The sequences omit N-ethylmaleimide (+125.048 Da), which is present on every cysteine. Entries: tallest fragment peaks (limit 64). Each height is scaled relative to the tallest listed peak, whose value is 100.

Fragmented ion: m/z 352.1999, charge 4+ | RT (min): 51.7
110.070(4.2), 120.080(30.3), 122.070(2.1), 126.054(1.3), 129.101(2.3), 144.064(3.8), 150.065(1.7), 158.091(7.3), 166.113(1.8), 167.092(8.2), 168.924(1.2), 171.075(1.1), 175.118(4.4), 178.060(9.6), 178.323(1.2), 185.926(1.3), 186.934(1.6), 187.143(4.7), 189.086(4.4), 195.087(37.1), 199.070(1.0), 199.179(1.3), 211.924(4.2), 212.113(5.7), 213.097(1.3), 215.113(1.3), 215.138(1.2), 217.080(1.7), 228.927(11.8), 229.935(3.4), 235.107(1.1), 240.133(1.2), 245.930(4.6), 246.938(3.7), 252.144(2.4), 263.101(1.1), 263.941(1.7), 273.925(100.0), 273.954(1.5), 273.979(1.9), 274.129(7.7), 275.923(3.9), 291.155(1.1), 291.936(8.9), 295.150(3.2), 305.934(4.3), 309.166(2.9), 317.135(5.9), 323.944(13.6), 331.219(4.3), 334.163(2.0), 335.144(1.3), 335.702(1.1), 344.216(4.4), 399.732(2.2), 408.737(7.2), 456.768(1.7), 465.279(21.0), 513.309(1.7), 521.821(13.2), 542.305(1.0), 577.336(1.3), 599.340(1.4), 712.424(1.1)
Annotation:
175.12: y1 +R
331.22: y2 +R
166.11: y2++
344.22: y5++ +KID
408.74: y6++ +E
465.28: y7++ +I
521.82: y8++ +L
263.10: b2 +FD
158.09: y1-NH3
215.11: y3-NH3++
542.31: y4-NH3
335.70: y5-NH3++
399.73: y6-H2O++
456.77: y7-NH3++
513.31: y8-NH3++
235.11: a2
120.08: F immonium
Best candidate: FDTLIEKIDRR [0.50]; or FDTLLEKIDRR [0.50]
Observed mass: 1404.770 Da

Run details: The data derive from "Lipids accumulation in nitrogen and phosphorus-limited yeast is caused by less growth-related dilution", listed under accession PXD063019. Species listed for the study: Yarrowia lipolytica and Rhodotorula toruloides. Sample conditions: strain: IFO0880; material: cells; method: label-free data-dependent acquisition, Orbitrap Fusion Lumos. Digestion of the proteins employed trypsin. The experiment used HCD for fragmentation.